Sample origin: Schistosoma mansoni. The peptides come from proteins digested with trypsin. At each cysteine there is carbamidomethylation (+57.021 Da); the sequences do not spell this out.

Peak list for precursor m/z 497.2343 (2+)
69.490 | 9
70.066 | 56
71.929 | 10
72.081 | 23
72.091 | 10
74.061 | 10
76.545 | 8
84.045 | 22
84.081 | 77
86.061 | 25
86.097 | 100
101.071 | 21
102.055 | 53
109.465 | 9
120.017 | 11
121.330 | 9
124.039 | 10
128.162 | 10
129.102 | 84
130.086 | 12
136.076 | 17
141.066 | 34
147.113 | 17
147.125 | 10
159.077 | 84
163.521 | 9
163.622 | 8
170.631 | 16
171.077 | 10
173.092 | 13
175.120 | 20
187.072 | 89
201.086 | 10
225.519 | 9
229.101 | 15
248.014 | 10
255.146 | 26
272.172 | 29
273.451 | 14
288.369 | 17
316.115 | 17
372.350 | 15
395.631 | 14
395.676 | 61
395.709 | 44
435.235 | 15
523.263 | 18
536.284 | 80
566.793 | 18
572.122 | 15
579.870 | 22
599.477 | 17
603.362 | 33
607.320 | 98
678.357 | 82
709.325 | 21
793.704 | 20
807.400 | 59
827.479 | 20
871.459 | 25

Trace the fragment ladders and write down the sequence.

Precursor m/z 497.2343 at 2+ works out to 992.454 Da neutral mass.

The y ions, taken from the C-terminus, build up from water plus a proton (19.018):
y1 175.120: +156.102 = R
y2 272.172: +97.052 = P
y3 435.235: +163.063 = Y
y4 536.284: +101.049 = T
y5 607.320: +71.036 = A
y6 678.357: +71.037 = A
y7 807.400: +129.043 = E
Taking the last y ion from MH+ leaves 186.06 = a gap consistent with W, or A + D, or E + G

Take a proton (1.007) as the start and read the b series from the N-terminus:
b ion 187.072: +186.065 = a gap consistent with W, or A + D, or E + G
b ion 316.115: +129.043 = E

Combined: [186.065]EAATYPR. These steps give only the mass of each gap.

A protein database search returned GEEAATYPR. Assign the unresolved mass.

The gap of 186.065 is GE, calculated 186.064.
Total: 992.456 Da calculated, 992.454 Da from the precursor.

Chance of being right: 99%
Labelled peaks: 175.120 = y1; 272.172 = y2; 435.235 = y3; 536.284 = y4; 607.320 = y5; 678.357 = y6; 807.400 = y7; 187.072 = b2; 316.115 = b3; 255.146 = y2-NH3; 159.077 = a2; 70.066 = immonium P; 74.061 = immonium T; 84.045 = immonium E-H2O; 102.055 = immonium E; 136.076 = immonium Y